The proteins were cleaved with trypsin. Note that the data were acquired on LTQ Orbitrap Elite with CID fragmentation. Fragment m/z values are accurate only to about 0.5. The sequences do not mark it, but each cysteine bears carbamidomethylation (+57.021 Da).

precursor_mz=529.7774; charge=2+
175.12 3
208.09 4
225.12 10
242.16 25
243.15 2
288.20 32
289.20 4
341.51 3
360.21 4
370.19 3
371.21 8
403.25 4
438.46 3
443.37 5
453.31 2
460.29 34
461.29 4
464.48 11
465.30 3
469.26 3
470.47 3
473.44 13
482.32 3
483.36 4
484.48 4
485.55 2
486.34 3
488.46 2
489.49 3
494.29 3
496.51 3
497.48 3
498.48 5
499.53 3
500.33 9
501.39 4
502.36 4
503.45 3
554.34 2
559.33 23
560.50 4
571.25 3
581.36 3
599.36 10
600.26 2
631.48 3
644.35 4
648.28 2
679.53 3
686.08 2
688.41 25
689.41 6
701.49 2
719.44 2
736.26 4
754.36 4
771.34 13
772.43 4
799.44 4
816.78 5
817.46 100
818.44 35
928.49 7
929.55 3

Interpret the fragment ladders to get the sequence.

The neutral mass calculated from the precursor m/z 529.7774 and charge 2+ is 1057.540 Da.

We read the y series from the C-terminus, starting from water plus a proton (19.018):
y1 175.12: +156.10 = R
y2 288.20: +113.08 = L/I
y3 403.25: +115.05 = D
y4 460.29: +57.04 = G
y5 559.33: +99.04 = V
y6 688.41: +129.08 = E
y7 817.46: +129.05 = E
The whole peptide (MH+) lies 241.09 above the last y ion, matching possibly K/Q + L/I (order not shown)

b ions, from the N-terminus, starting at a proton (1.007):
b2 242.16: +241.15 = possibly K/Q + L/I (order not shown)
b3 371.21: +129.05 = E
b4 500.33: +129.12 = E
b5 599.36: +99.03 = V
b7 771.34: +171.98 = possibly A + T, or D + G (order not shown)
MH+ less water exceeds the last b ion by 269.20, corresponding to possibly L/I + R (order not shown)

The steps fix <241.15>EEVGDLR, where a mass stands for residues that they leave open. L stands for leucine or isoleucine, which have the same mass.

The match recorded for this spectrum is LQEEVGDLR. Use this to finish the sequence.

241.15 = LQ (calculated 241.143)
The peptide's calculated mass is 1057.540 Da.

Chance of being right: 99%
Peak assignments:
175.12  y1+
225.12  b2-NH3+
242.16  b2+
288.20  y2+
371.21  b3+
403.25  y3+
460.29  y4+
461.29  y4+ isotope
464.48  y8-H2O++
473.44  y8++
482.32  b4-H2O+
500.33  b4+
501.39  b4+ isotope
559.33  y5+
560.50  y5+ isotope
581.36  b5-H2O+
599.36  b5+
600.26  b5+ isotope
688.41  y6+
689.41  y6+ isotope
754.36  b7-NH3+
771.34  b7+
772.43  b7+ isotope
799.44  y7-H2O+
817.46  y7+
818.44  y7+ isotope
928.49  y8-NH3+
929.55  y8-NH3+ isotope